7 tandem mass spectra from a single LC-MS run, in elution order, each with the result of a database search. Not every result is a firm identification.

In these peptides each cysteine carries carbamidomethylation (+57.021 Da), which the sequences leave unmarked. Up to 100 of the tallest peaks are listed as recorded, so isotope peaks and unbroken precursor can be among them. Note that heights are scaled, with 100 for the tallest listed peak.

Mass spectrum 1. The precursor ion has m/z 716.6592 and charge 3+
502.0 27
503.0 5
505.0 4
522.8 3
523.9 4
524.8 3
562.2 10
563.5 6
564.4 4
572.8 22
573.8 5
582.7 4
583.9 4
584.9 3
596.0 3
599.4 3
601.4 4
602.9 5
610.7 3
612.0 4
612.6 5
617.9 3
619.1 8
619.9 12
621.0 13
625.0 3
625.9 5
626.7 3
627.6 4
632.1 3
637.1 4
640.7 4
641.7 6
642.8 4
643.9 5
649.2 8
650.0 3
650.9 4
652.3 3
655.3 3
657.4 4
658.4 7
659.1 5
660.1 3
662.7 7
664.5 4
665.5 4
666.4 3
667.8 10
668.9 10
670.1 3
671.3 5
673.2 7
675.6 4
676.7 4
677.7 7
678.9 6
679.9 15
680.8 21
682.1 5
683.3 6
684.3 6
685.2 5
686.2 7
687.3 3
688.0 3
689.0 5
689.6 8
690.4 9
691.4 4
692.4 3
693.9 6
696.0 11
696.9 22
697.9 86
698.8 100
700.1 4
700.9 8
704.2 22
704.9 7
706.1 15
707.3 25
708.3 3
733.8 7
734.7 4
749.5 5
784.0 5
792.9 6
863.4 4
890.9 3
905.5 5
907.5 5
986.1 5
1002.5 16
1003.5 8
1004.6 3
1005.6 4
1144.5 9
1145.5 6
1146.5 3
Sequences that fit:
- HNAAM(ox)AASESGTPGGAASGTAASR selected as M+2, 0.98
Annotation:
m/z 502.0: y12^2
m/z 562.2: y6
m/z 572.8: b12^2
m/z 679.9: y16-H2O^2
m/z 683.3: b7
m/z 1002.5: y12
m/z 1003.5: y12 iso1
m/z 1144.5: b12
m/z 1145.5: b12 iso1

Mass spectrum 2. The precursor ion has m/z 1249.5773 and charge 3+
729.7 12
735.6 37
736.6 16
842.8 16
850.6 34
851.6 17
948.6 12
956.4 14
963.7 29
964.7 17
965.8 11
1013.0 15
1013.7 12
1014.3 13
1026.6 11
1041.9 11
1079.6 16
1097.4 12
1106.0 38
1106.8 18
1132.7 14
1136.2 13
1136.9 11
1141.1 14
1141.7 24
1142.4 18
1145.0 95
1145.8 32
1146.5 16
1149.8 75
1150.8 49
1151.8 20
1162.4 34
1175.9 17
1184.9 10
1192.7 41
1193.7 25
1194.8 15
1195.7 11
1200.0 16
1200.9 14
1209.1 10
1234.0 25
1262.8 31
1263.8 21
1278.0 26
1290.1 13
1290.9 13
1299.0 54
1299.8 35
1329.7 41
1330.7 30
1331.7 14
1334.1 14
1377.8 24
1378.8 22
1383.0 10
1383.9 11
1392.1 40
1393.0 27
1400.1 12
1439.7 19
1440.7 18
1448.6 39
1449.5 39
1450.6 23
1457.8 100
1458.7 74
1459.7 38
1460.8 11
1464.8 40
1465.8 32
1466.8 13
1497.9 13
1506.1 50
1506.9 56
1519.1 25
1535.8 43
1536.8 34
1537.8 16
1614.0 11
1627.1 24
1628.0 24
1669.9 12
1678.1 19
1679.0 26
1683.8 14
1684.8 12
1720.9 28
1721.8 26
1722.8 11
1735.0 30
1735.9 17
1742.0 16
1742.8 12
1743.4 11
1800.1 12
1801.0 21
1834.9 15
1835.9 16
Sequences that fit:
- YVTEGCHTMIHQPEGGLN(deam)GQASDIWIDSQEIMK selected as M+1, 0.80
- YVTEGCHTMIHQ(deam)PEGGLNGQASDIWIDSQEIMK selected as M+1, 0.05
Annotation (first sequence):
m/z 735.6: y6
m/z 736.6: y6 iso1
m/z 850.6: y7
m/z 851.6: y7 iso1
m/z 948.6: b8
m/z 963.7: y8
m/z 964.7: y8 iso1
m/z 1013.7: b18^2
m/z 1079.6: b9
m/z 1106.0: b20^2
m/z 1132.7: y9-NH3 or b21-H2O^2
m/z 1141.7: b21^2
m/z 1145.0: y21^2
m/z 1149.8: y9
m/z 1150.8: y9 iso1
m/z 1192.7: b10
m/z 1193.7: b10 iso1
m/z 1209.1: y22^2
m/z 1262.8: y10
m/z 1263.8: y10 iso1
m/z 1278.0: y23^2
m/z 1299.0: b24^2
m/z 1329.7: b11
m/z 1330.7: b11 iso1
m/z 1377.8: y11
m/z 1378.8: y11 iso1
m/z 1392.1: b25^2
m/z 1400.1: y25^2
m/z 1457.8: b12
m/z 1458.7: b12 iso1
m/z 1464.8: y12
m/z 1465.8: y12 iso1
m/z 1519.1: y27^2
m/z 1535.8: y13
m/z 1536.8: y13 iso1
m/z 1614.0: b29^2
m/z 1720.9: y15
m/z 1721.8: y15 iso1
m/z 1735.0: b31^2
m/z 1742.8: y31^2

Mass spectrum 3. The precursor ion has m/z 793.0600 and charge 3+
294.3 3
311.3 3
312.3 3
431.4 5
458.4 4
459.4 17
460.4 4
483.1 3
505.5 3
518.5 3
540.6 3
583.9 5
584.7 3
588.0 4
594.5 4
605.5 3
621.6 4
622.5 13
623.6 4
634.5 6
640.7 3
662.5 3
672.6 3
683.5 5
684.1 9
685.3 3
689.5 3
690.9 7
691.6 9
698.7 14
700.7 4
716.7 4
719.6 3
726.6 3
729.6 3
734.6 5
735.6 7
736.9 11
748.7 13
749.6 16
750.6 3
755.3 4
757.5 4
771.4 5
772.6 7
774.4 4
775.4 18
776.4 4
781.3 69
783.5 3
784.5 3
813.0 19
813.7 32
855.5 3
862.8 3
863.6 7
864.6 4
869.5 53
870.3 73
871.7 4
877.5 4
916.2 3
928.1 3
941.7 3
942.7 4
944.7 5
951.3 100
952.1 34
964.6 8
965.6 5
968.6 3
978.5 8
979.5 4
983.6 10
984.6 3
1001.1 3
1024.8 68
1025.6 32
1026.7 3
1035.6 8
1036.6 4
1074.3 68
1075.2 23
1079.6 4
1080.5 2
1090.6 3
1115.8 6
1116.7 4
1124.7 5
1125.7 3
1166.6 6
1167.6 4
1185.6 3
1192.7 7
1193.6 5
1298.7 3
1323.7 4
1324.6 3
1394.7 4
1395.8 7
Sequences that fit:
- QTVFYLEDTLMASKDETISGK selected as M+1, 0.99
Annotation:
m/z 459.4: b4-NH3
m/z 460.4: b4-NH3 iso1
m/z 505.5: y5
m/z 518.5: y10^2
m/z 583.9: y11^2
m/z 622.5: b5-NH3
m/z 623.6: b5-NH3 iso1
m/z 748.7: y14^2
m/z 749.6: y7
m/z 813.0: y15^2
m/z 869.5: y16^2
m/z 877.5: y8
m/z 951.3: y17^2
m/z 964.6: y9
m/z 965.6: y9 iso1
m/z 1024.8: y18^2
m/z 1035.6: y10
m/z 1036.6: y10 iso1
m/z 1074.3: y19^2
m/z 1079.6: b9-H2O
m/z 1124.7: y20^2
m/z 1166.6: y11
m/z 1167.6: y11 iso1

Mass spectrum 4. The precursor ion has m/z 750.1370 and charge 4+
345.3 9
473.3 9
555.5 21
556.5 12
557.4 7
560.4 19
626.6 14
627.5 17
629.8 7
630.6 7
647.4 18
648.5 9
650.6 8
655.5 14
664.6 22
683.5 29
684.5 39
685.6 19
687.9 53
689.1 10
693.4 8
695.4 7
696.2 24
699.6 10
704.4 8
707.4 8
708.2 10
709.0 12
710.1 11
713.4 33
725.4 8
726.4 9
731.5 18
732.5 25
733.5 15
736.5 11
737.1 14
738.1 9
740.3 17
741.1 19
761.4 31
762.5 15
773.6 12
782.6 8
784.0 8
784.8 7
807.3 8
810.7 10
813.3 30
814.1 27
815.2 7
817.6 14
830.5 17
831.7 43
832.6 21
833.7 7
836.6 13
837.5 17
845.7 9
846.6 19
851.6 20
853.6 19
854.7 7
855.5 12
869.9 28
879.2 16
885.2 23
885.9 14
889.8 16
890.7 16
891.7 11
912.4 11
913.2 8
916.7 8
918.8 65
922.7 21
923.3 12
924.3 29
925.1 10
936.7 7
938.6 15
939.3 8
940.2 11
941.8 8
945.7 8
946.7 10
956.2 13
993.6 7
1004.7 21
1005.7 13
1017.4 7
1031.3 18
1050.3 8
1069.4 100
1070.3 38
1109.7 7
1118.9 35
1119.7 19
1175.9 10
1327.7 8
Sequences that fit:
- ILVASSFSHMLNLHNLTEEVNSSQIGR selected as M+1, 0.95
Annotation:
m/z 345.3: y3
m/z 473.3: y4
m/z 560.4: y5
m/z 647.4: y6
m/z 648.5: y6 iso1
m/z 713.4: b19^3
m/z 761.4: y7
m/z 762.5: y7 iso1
m/z 813.3: b22^3
m/z 889.8: b16^2
m/z 940.2: b17^2
m/z 1004.7: b18^2
m/z 1069.4: b19^2
m/z 1109.7: b20-H2O^2
m/z 1118.9: b20^2
m/z 1175.9: b21^2

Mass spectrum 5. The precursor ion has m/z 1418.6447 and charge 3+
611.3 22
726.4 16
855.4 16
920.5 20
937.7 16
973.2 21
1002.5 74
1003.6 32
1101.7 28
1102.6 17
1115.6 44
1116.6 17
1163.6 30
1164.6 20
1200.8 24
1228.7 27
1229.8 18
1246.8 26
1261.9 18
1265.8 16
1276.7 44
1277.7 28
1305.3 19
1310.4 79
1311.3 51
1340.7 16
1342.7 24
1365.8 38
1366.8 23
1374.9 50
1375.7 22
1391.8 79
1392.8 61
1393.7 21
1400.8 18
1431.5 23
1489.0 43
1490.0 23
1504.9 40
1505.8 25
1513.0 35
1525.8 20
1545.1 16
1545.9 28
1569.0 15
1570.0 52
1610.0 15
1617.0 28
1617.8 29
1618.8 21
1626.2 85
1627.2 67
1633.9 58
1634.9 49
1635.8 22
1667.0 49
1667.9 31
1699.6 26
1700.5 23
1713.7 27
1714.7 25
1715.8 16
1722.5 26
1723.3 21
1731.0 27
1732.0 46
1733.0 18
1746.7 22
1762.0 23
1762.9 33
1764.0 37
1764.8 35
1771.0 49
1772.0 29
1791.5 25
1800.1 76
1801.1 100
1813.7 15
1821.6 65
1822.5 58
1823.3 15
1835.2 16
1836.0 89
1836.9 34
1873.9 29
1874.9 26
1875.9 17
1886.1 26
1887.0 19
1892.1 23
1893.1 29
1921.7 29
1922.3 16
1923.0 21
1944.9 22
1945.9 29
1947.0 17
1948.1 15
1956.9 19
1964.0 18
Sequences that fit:
- NLLEIAHEN(deam)EIDLEGACEGSLACSTCHLIFEDEATYK selected as M+1, 0.70
- NLLEIAHENEIDLEGACEGSLACSTCHLIFEDEATYK selected as M+2, 0.15
Annotation (first sequence):
m/z 611.3: y5
m/z 726.4: y6
m/z 855.4: y7
m/z 920.5: b8
m/z 937.7: y15^2
m/z 973.2: y16^2
m/z 1002.5: y8
m/z 1003.6: y8 iso1
m/z 1101.7: y19^2
m/z 1115.6: y9
m/z 1116.6: y9 iso1
m/z 1228.7: y10
m/z 1229.8: y10 iso1
m/z 1305.3: b24-H2O^2 or y34^3
m/z 1310.4: y23^2
m/z 1365.8: y11
m/z 1366.8: y11 iso1
m/z 1374.9: y24^2
m/z 1431.5: y25^2
m/z 1489.0: y26^2
m/z 1513.0: b27^2
m/z 1525.8: y12
m/z 1570.0: b28^2
m/z 1610.0: y28^2
m/z 1626.2: b29^2
m/z 1732.0: y30^2
m/z 1762.9: b16
m/z 1764.0: b16 iso1
m/z 1791.5: y31-H2O^2
m/z 1836.0: y32^2
m/z 1873.9: y15
m/z 1874.9: y15 iso1
m/z 1923.0: b17
m/z 1944.9: y16
m/z 1945.9: y16 iso1
m/z 1956.9: y34^2

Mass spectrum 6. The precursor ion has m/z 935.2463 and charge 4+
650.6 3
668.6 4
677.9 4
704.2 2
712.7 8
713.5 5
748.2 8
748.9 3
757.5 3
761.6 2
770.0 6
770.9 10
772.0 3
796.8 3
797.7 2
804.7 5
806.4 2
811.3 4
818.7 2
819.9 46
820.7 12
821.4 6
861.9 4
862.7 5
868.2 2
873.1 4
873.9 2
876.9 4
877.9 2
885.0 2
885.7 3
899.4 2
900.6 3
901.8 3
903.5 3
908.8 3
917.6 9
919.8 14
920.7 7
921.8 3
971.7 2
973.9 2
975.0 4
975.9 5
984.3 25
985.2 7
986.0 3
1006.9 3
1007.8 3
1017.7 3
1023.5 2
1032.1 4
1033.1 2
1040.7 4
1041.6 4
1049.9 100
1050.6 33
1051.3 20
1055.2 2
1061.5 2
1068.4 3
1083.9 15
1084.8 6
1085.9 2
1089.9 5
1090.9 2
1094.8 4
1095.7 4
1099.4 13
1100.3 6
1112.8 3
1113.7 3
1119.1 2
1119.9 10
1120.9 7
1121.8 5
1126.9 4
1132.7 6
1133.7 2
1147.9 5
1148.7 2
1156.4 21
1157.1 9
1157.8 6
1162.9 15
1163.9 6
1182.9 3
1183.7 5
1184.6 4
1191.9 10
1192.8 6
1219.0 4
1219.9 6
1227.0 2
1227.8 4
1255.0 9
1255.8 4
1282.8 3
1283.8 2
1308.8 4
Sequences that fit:
- GLGLLTLKPLIYAANVMEDDLADQGANNTHVQALR selected as M+3, 0.50
- GLGLLTLKPLIYAANVMEDDLADQGANN(deam)THVQALR selected as M+2, 0.20
- GLGLLTLKPLIYAANVMEDDLADQGAN(deam)NTHVQALR selected as M+2, 0.20
- GLGLLTLKPLIYAANVMEDDLADQ(deam)GANNTHVQALR selected as M+2, 0.05
Annotation (first sequence):
m/z 712.7: y13^2 or b14^2
m/z 748.2: y14^2
m/z 819.9: b16^2
m/z 919.8: y17^2
m/z 984.3: y18^2
m/z 1049.9: y19^2
m/z 1050.6: b30^3
m/z 1083.9: b31^3
m/z 1099.4: y20^2
m/z 1119.9: b11
m/z 1120.9: b11 iso1
m/z 1156.4: y21^2
m/z 1191.9: y22^2
m/z 1282.8: b12
m/z 1283.8: b12 iso1

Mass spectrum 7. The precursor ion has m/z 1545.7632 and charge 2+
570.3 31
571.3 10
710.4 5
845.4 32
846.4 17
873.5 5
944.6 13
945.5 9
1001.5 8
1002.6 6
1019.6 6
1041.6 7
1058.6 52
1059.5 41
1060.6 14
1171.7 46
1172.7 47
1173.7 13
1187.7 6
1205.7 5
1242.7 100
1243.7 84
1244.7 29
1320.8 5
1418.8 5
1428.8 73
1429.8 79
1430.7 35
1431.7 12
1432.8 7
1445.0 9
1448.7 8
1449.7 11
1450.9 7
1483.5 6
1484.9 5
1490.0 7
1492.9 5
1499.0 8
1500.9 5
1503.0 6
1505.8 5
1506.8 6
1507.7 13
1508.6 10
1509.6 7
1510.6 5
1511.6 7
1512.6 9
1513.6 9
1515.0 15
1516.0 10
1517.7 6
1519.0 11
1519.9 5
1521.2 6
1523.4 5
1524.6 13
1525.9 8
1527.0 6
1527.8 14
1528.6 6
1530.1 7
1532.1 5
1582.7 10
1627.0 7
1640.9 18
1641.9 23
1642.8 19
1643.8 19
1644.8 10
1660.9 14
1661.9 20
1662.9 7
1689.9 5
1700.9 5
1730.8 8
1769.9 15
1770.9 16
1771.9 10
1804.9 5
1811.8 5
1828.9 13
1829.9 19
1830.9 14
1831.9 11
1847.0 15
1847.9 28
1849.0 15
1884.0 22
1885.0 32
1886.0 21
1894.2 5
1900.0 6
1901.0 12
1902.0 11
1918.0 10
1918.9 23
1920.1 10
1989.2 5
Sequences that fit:
- SLGLEDLYGAWNEVLWALNVCDGLQPR selected as M+2, 0.55
- SLGLEDLYGAWN(deam)EVLWALNVCDGLQPR selected as M+1, 0.25
- SLGLEDLYGAWNEVLWALN(deam)VCDGLQPR selected as M+1, 0.20
Annotation (first sequence):
m/z 570.3: y5
m/z 571.3: y5 iso1
m/z 710.4: b7-H2O
m/z 845.4: y7
m/z 846.4: y7 iso1
m/z 873.5: b8-H2O
m/z 944.6: y8
m/z 945.5: y8 iso1
m/z 1001.5: b10-H2O
m/z 1019.6: b10
m/z 1041.6: y9-NH3
m/z 1058.6: y9
m/z 1059.5: y9 iso1
m/z 1171.7: y10
m/z 1187.7: b11-H2O
m/z 1205.7: b11
m/z 1242.7: y11
m/z 1243.7: y11 iso1
m/z 1428.8: y12
m/z 1429.8: y12 iso1
m/z 1445.0: y25^2
m/z 1448.7: b13
m/z 1640.9: y14
m/z 1660.9: b15
m/z 1769.9: y15
m/z 1770.9: y15 iso1
m/z 1828.9: b16-H2O
m/z 1829.9: b16-NH3
m/z 1830.9: b16-NH3 iso1
m/z 1847.0: b16
m/z 1884.0: y16
m/z 1900.0: b17-H2O
m/z 1901.0: b17-NH3
m/z 1902.0: b17-NH3 iso1
m/z 1918.0: b17

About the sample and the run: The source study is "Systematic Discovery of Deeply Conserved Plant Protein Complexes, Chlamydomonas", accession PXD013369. Organism: Chlamydomonas reinhardtii. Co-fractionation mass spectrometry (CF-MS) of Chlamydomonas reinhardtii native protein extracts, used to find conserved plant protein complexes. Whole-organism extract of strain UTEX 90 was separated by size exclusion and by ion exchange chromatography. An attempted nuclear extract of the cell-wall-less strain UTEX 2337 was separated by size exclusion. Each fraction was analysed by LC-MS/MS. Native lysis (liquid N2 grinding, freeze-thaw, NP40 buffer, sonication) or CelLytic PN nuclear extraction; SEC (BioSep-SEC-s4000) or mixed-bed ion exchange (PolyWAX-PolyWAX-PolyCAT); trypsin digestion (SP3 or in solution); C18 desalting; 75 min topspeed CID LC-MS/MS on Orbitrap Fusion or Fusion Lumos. Proteins were digested with trypsin. Fragmentation: CID. MS2 resolution: low (0.5 m/z tolerance).